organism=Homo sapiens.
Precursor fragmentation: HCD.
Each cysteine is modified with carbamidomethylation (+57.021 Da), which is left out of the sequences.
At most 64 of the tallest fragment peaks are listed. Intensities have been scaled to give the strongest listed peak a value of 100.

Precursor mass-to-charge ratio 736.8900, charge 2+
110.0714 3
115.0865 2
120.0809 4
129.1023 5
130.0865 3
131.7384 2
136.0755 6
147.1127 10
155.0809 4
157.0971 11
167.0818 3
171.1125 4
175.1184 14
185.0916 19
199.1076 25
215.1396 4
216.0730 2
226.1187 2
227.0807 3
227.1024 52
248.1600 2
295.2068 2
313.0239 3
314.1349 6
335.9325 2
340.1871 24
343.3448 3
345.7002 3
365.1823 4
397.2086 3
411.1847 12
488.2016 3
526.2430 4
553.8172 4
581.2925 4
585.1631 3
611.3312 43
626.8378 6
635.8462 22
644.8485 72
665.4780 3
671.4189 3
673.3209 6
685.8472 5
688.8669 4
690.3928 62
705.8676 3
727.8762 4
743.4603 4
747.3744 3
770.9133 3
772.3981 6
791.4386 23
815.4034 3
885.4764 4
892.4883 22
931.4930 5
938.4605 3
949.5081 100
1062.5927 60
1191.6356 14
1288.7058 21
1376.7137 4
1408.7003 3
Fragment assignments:
- 175.1184: y1
- 690.3928: y6
- 791.4386: y7
- 892.4883: y8
- 949.5081: y9
- 1062.5927: y10
- 1191.6356: y11
- 644.8485: y12++
- 185.0916: b2
- 411.1847: b4
- 581.2925: b6
- 931.4930: y9-H2O
- 635.8462: y12-H2O++
- 167.0818: b2-H2O
- 157.0971: a2
- 171.1125: internal LG
- 199.1076: internal TP
- 227.1024: internal PE
- 314.1349: internal SPE
- 340.1871: internal PEL
- 397.2086: internal PELG
- 120.0809: Imm-F
Best match: PSPELGTTPASIFR
Confidence: high
Modified residues: none
Formula: C66H105N17O21
Precursor error: -1.1 ppm
Share of listed intensity explained: 73%
Cleavages seen: 8 of 13
Protein match: GAS2-like protein 1 (GAS2L1, Q99501)
Protein positions: 491-504
Taxon: Homo sapiens
Observed mass: 1471.765 Da